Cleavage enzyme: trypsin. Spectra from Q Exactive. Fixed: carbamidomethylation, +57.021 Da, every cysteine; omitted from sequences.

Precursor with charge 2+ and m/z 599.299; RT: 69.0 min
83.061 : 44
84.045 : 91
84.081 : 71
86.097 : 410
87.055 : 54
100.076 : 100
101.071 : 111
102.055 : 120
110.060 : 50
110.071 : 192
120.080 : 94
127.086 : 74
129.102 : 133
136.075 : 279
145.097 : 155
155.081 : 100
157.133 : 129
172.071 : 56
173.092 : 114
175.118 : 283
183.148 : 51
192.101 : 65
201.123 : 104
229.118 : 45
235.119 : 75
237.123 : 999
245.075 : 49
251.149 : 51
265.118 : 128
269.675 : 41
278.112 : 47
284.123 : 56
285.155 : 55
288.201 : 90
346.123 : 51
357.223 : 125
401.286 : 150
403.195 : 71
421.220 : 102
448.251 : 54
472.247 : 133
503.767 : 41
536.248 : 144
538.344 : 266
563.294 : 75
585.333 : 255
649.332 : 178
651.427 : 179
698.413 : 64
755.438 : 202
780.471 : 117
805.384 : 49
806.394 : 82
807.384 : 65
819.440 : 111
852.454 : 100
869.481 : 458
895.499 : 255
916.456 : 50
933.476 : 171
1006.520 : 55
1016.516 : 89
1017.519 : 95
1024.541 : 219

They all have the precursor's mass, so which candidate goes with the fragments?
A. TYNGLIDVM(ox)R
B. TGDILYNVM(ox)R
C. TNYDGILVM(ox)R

A.

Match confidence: 0.99
Marked peaks: immonium L/I at 86.097; immonium N at 87.055; immonium Y at 136.075; y1 at 175.118; a2 at 237.123; b2 at 265.118; int. NGL at 285.155; y3-CH4SO at 357.223; y3 at 421.220; y4-CH4SO at 472.247; y4 at 536.248; y5-CH4SO at 585.333; y5 at 649.332; y6-CH4SO at 698.413; y7-CH4SO at 755.438; y7 at 819.440; y8-CH4SO at 869.481; y8-NH3 at 916.456; y8 at 933.476